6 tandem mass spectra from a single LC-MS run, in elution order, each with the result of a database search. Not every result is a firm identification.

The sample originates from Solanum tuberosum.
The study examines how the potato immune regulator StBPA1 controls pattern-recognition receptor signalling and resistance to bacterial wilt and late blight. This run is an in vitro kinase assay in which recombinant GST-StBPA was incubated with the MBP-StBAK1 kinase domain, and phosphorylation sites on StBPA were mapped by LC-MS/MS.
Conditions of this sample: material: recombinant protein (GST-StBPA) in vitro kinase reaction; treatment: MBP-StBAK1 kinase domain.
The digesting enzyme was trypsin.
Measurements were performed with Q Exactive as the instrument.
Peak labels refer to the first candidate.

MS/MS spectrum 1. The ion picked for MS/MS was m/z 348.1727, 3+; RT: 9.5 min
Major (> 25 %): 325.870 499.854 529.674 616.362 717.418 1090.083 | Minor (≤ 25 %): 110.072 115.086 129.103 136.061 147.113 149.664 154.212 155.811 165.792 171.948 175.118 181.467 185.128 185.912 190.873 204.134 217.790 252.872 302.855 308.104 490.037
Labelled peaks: -
Peptide call: none found
Precursor neutral mass: 1041.496 Da

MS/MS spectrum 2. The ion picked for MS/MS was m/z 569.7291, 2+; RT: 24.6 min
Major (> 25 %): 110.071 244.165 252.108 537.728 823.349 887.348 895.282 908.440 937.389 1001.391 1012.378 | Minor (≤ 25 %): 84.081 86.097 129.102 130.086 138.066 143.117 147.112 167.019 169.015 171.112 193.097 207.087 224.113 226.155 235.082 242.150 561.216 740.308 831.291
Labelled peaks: -
Peptide call: no peptide assigned
Precursor neutral mass: 1137.444 Da

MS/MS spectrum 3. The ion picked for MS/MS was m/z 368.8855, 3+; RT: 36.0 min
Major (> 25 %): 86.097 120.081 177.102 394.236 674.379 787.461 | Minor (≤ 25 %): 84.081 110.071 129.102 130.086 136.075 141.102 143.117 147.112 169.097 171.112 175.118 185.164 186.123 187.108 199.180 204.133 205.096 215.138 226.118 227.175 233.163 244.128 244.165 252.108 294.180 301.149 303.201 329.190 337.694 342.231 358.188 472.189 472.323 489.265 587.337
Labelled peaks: {"84.08": "imm. K-17", "86.10": "imm. L/I", "120.08": "imm. F", "129.10": "y1-18", "130.09": "y1-17", "143.12": "internal-LG-28", "147.11": "y1", "171.11": "internal-LG", "177.10": "a2", "186.12": "y2-18", "187.11": "y2-17", "199.18": "internal-IL-28", "204.13": "y2", "205.10": "b2", "227.18": "internal-IL", "244.13": "internal-KD", "301.15": "internal-GKD", "303.20": "y3", "337.69": "y7^2+", "394.24": "y8^2+", "489.27": "y5", "674.38": "y7", "787.46": "y8"}
Peptide call: GFILGKDAVGK
Probability: 0.98
Formula: C51H85N13O14
Precursor neutral mass: 1103.635 Da
Residues whose order the peaks leave open: G1-F2, G5-K6, D7-A8

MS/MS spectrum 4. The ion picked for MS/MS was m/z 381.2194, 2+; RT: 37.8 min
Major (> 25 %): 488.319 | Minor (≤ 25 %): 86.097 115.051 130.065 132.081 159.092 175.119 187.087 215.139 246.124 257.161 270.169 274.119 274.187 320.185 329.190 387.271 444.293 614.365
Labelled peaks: {"86.10": "imm. L/I", "175.12": "y1", "215.14": "internal-TI", "246.12": "a3", "257.16": "y2-17", "274.12": "b3", "274.19": "y2", "387.27": "y3", "488.32": "y4"}
Peptide call: MAATIVR
Probability: 0.60
Runners-up: something else (0.40)
Precursor neutral mass: 760.424 Da

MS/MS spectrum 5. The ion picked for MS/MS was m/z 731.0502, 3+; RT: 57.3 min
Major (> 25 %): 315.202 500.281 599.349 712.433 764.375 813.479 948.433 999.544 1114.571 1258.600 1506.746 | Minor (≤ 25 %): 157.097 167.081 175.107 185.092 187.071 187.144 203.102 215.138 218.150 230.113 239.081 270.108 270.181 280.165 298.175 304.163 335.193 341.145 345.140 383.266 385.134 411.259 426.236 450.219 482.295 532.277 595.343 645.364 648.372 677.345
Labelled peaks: -
Peptide call: unknown
Precursor neutral mass: 2190.129 Da
Several fragments fit a peptide of similar m/z: TTPSIIAYTQDGETLVGQPAK/3 at m/z 730.71, with b2 203.10, y2 218.15, y3 315.20, y5 500.28, y6 599.35, y7 712.43, y8 813.48, y10 999.54, y11 1114.57, y14 1506.75

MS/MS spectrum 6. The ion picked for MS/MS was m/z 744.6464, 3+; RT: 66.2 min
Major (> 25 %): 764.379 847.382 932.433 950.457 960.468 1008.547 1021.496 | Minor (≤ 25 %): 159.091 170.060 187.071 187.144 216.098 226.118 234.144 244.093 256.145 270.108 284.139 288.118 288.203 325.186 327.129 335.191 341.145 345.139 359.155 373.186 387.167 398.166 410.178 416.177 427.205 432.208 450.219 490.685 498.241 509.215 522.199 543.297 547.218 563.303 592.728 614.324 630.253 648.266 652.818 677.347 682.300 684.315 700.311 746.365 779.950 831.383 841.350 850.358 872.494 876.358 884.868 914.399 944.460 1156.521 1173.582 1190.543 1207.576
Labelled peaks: -
Peptide call: none found
Precursor neutral mass: 2230.917 Da